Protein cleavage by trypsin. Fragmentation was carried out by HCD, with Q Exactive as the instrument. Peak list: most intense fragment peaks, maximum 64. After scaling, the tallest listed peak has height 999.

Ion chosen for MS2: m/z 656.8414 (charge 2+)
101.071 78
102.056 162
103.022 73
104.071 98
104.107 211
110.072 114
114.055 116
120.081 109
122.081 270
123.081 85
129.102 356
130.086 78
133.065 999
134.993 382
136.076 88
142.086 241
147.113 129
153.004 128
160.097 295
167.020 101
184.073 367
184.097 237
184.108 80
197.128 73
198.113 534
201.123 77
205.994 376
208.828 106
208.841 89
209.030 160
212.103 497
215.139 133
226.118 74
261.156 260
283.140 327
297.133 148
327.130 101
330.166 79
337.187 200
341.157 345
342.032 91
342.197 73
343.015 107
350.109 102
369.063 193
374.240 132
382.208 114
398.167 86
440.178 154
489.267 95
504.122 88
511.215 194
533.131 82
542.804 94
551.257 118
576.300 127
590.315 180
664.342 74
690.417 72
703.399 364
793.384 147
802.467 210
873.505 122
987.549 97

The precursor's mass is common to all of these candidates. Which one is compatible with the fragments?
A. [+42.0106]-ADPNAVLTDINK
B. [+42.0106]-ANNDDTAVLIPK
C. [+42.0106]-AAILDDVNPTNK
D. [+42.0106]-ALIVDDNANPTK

Option A. b and y ion matches: 13 for A, 2 for B, 3 for C and 2 for D.

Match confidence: 99%
Peak assignments:
114.055,b1
129.102,y1-H2O
130.086,y1-NH3
147.113,y1
261.156,y2
374.240,y3
440.178,b4
489.267,y4
511.215,b5
542.804,y10 2+
590.315,y5
703.399,y6
802.467,y7
873.505,y8
987.549,y9